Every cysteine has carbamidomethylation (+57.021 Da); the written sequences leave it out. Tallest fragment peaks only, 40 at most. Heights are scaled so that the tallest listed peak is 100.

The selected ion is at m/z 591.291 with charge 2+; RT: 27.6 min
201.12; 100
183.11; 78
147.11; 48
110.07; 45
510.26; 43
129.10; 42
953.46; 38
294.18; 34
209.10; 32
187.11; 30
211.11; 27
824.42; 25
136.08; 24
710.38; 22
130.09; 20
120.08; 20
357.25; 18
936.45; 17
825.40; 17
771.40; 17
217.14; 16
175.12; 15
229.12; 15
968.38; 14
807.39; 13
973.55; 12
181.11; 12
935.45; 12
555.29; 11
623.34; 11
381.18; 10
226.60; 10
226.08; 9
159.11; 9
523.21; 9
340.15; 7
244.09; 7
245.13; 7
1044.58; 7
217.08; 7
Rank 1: EVENSISEFK (near certain, 99%)
Theoretical neutral mass: 1180.5612 Da
Share of listed intensity explained: 55%
Backbone bonds with an ion: 7 of 9
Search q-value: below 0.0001
Precursor neutral mass: 1180.567 Da
Residues the ladder does not order: E1-V2, S7-E8
Peak identities:
147.11: y1
294.18: y2
510.26: y4
623.34: y5
710.38: y6
824.42: y7
953.46: y8
229.12: b2
129.10: y1-H2O
130.09: y1-NH3
807.39: y7-NH3
935.45: y8-H2O
211.11: b2-H2O
340.15: b3-H2O
201.12: a2
217.08: internal SE
226.08: internal EN-H2O
244.09: internal EN
120.08: immonium F

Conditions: Species of origin: Arabidopsis thaliana. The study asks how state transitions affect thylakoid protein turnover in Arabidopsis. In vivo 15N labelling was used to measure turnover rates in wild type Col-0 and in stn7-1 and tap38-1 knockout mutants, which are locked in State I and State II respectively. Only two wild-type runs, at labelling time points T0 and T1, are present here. Conditions of this sample: strain: Col-0; genotype: wild type; treatment: 15N metabolic labelling. The proteins were cleaved with trypsin. Instrument used: Orbitrap Exploris 240. Fragmentation used: HCD.